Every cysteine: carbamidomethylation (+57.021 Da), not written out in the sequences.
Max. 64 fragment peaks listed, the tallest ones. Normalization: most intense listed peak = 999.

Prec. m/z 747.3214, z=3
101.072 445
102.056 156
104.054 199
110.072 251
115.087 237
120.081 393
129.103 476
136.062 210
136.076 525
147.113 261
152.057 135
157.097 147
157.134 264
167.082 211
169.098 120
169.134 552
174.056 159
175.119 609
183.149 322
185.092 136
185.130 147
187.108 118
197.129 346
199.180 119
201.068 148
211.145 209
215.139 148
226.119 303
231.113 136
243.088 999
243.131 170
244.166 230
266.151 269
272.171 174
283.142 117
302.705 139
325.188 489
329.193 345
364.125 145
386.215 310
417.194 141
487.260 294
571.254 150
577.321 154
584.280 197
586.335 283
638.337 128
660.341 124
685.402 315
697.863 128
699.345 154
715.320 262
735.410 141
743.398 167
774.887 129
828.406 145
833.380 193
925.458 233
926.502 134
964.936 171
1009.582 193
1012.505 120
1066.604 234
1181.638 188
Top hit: MDPVQPVS[+79.9663]PVSPLMES[+79.9663]PNR
P(correct): 70%
Could also be: MDPVQPVSPVS[+79.9663]PLMES[+79.9663]PNR [20%]
The fragments leave the site open.
From protein: Polarized growth protein Boi2 (NCU06648, Q7S7I3)
Position in protein: 350-368
Peak labels for the leading candidate: imm. Q at 101.072 | imm. E at 102.056 | imm. M at 104.054 | y1 at 175.119 | y3 at 386.215 | b5 at 571.254 | y5-H3PO4 at 584.280 | y6-H3PO4 at 715.320 | y7-H3PO4 at 828.406 | y8-H3PO4 at 925.458 | y9-H3PO4 at 1012.505

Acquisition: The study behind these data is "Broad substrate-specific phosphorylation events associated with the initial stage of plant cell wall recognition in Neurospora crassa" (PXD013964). Species sampled: Neurospora crassa. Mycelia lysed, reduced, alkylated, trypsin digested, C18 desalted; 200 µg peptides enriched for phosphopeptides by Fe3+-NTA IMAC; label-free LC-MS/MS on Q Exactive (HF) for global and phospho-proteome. Sample details: strain: FGSC 2489; genotype: wild type; medium: Vogel's salts, pre-grown on 2% sucrose; treatment: glucomannodextrins; dose: 2 mM; time: 2 minute; extract: IMAC phosphopeptide enrichment. The digesting enzyme was trypsin.